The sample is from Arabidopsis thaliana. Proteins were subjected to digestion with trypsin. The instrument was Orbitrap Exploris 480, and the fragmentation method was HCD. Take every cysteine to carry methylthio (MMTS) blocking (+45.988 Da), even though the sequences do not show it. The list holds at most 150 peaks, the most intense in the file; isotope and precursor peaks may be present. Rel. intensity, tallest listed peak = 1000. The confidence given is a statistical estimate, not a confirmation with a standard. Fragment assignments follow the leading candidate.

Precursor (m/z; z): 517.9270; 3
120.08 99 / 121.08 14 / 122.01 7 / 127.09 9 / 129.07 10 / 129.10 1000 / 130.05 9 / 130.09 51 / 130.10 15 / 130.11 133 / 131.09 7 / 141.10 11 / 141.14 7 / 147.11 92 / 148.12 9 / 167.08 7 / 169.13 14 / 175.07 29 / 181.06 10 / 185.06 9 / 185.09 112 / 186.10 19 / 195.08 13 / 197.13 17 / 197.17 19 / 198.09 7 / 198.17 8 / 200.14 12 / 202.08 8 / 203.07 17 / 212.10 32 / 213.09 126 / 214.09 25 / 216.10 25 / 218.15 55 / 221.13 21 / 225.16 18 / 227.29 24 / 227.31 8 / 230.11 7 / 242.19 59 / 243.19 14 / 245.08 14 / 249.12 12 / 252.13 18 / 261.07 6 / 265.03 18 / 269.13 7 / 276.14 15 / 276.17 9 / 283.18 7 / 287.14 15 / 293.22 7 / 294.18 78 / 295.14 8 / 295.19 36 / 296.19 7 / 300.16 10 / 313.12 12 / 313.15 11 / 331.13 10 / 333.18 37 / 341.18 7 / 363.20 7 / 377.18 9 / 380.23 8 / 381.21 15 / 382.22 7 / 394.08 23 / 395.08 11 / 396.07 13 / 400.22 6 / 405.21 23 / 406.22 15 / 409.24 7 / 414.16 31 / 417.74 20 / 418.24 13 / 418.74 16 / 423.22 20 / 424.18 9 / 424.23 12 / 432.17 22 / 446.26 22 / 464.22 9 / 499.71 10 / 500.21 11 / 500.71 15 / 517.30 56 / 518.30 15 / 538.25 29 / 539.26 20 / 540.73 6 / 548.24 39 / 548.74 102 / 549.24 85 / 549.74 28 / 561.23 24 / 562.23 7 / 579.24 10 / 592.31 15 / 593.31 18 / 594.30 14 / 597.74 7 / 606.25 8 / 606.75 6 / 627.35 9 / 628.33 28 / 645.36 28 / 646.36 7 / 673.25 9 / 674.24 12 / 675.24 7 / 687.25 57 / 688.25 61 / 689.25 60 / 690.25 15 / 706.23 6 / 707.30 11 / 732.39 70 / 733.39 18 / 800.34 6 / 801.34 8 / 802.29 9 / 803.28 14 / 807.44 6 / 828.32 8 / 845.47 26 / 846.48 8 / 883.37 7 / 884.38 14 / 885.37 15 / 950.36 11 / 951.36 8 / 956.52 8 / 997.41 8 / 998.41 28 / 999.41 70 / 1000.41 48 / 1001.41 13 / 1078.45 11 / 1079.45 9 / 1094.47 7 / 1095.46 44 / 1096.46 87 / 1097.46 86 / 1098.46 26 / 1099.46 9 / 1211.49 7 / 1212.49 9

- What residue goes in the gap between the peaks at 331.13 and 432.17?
  The observed gap, 101.04, agrees with the residue mass of threonine (T), 101.05.

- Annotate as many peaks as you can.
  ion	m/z
imm(F)	120.08
imm(F) 13C	121.08
y1-H2O+	129.10
y1-NH3+	130.09
y1-NH3+ 13C	131.09
y1+	147.11
y1+ 13C	148.12
a2+	175.07
b2-H2O+	185.06
y2-H2O+	200.14
b2+	203.07
y2+	218.15
int(SQA-H2O)	269.13
int(SQA)	287.14
int(ALD)	300.16
b3-H2O+	313.12
b3+	331.13
y3+	333.18
int(QTF)	377.18
int(LSQA)	400.22
b4-H2O+	414.16
b4+	432.17
y4+	446.26
int(SQTF)	464.22
b5-H2O+	561.23
b5-H2O+ 13C	562.23
b5+	579.24
y6-H2O+	627.35
y6-NH3+	628.33
y6+	645.36
y6+ 13C	646.36
b6+	707.30
y7+	732.39
y7+ 13C	733.39
y8+	845.47
y8+ 13C	846.48
y9-NH3+	956.52

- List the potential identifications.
  1. DSQTFQLSQALDAK | almost certain

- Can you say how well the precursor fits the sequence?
  Theoretical m/z = 517.9265, thus error = +1.0 ppm.

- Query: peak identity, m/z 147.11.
  mz=147.11; ion=y1+; description=the last residue (K), charge 1+

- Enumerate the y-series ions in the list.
  y1, y2, y3, y4, y6, y7 and y8.

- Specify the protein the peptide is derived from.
  Signal recognition particle subunit SRP72 (At1g67680, Q9FXD4), residues 309 to 322 (shared; other genes: 3).